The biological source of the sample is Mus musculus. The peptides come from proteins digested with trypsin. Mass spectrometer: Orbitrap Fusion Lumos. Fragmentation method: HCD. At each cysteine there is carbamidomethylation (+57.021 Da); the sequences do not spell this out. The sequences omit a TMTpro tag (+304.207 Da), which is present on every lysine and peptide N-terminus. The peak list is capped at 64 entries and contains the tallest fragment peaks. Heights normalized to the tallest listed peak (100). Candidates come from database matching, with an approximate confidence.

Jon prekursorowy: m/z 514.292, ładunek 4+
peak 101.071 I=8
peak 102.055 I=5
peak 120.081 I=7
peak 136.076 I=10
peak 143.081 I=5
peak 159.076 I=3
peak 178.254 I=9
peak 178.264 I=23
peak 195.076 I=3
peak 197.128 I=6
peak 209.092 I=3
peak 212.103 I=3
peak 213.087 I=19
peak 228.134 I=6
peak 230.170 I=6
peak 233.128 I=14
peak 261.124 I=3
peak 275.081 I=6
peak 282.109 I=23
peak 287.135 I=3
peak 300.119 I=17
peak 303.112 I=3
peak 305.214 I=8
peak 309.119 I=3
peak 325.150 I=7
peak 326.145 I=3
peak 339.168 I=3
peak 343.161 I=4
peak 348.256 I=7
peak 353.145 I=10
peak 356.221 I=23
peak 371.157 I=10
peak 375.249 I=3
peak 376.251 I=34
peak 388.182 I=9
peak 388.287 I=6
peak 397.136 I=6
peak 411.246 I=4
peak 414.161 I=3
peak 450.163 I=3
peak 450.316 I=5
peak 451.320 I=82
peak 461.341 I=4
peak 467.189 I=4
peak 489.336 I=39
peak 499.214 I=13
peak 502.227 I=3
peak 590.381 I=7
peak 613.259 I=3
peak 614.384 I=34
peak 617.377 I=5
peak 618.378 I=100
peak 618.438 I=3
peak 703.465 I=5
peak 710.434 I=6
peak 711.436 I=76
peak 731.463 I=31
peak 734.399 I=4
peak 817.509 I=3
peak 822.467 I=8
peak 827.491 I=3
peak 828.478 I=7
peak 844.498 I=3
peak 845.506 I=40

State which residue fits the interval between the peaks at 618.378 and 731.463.
Gap of 113.085 observed, consistent with residue mass 113.084 for leucine or isoleucine (L/I).

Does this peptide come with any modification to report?
Nope.

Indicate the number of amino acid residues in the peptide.
It contains 13 residues.

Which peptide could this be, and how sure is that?
AIEINPDSAQPYK
Conf.: 0.99
Close rivals: none in contention

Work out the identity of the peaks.
451.320 (y1); 614.384 (y2); 711.436 (y3); 356.221 (y3^2+); 376.251 (b1); 489.336 (b2); 618.378 (b3); 731.463 (b4); 845.506 (b5); 822.467 (y4-NH3); 827.491 (b5-H2O); 828.478 (b5-NH3); 348.256 (a1); 461.341 (a2); 590.381 (a3); 703.465 (a4); 817.509 (a5); 159.076 (int(SA)); 212.103 (int(NP)); 213.087 (int(PD)); 228.134 (int(IN)); 233.128 (int(PY-CO)); 261.124 (int(PY)); 282.109 (int(PDS-H2O)); 287.135 (int(SAQ)); 300.119 (int(PDS)); 371.157 (int(PDSA)); 414.161 (int(NPDS)); 499.214 (int(PDSAQ)); 101.071 (imm Q); 102.055 (imm E); 136.076 (imm Y); 305.214 (whole tag)

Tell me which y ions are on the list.
y1, y2 and y3.

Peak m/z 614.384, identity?
The peak at m/z 614.384 is assigned to y2, which represents the last 2 residues (YK), charge 1+.

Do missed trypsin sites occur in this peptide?
No missed sites.